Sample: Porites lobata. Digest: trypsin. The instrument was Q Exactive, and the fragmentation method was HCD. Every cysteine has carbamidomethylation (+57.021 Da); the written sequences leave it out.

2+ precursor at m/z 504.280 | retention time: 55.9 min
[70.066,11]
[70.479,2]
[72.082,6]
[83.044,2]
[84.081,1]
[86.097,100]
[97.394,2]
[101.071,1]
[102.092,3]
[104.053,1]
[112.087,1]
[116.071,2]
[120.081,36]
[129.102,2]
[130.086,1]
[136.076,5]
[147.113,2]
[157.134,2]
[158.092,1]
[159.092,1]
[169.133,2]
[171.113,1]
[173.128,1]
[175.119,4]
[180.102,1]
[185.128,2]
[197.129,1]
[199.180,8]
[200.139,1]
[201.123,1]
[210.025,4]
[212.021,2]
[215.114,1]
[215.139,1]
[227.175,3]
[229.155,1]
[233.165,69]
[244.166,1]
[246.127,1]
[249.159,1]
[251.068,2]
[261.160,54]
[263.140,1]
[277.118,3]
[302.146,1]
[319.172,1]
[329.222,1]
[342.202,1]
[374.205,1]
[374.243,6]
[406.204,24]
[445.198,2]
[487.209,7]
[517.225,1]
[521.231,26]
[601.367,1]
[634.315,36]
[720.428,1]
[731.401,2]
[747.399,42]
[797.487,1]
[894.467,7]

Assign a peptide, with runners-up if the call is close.
IFILDSSGR, probability 99%

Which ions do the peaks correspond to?
86.097 -> imm L/I, 112.087 -> imm R-NH3, 120.081 -> imm F, 158.092 -> y(1)-NH3, 175.119 -> y(1), 199.180 -> int(IL-CO), 215.114 -> y(2)-NH3, 227.175 -> int(IL), 233.165 -> a(2), 261.160 -> b(2), 302.146 -> y(3)-NH3, 319.172 -> y(3), 342.202 -> int(ILD), 374.205 -> y(7)²⁺, 374.243 -> b(3), 406.204 -> y(4), 521.231 -> y(5), 634.315 -> y(6), 747.399 -> y(7), 894.467 -> y(8)